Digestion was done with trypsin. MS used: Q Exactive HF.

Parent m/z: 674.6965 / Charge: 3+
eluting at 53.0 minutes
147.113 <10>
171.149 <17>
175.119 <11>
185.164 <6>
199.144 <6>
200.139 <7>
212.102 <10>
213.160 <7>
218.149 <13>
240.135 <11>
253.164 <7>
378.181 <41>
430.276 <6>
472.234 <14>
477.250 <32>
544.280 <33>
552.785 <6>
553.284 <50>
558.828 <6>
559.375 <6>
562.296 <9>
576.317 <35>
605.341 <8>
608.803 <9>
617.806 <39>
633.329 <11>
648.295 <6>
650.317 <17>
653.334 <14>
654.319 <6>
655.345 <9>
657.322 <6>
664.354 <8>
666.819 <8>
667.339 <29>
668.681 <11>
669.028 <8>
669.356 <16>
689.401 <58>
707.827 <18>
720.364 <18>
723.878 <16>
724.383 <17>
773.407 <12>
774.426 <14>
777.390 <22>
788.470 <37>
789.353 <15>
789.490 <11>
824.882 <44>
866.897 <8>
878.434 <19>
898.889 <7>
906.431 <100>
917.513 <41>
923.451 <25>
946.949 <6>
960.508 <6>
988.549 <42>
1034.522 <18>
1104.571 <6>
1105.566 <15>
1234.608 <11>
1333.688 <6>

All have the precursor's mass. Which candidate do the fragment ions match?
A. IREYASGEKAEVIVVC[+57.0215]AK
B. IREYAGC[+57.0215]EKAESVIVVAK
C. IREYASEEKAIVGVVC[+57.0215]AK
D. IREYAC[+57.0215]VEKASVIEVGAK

Result: A, IREYASGEKAEVIVVC[+57.0215]AK.

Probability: 0.99
Annotated peaks: 147.113 is y1 | 171.149 is int. VV-CO | 185.164 is int. VI-CO | 199.144 is int. VV | 200.139 is y2-H2O | 213.160 is int. VI | 218.149 is y2 | 253.164 is b2-NH3 | 378.181 is y3 | 477.250 is y4 | 544.280 is b4-H2O | 553.284 is b10(2+) | 558.828 is y10(2+) | 562.296 is b4 | 576.317 is y5 | 605.341 is a5 | 608.803 is b11-H2O(2+) | 617.806 is b11(2+) | 633.329 is b5 | 667.339 is b12(2+) | 668.681 is p-H2O(3+) | 689.401 is y6 | 720.364 is b6 | 723.878 is b13(2+) | 724.383 is b13(2+)+i | 773.407 is b14(2+) | 777.390 is b7 | 788.470 is y7 | 878.434 is a8 | 906.431 is b8 | 917.513 is y8 | 988.549 is y9 | 1034.522 is b9 | 1105.566 is b10 | 1234.608 is b11 | 1333.688 is b12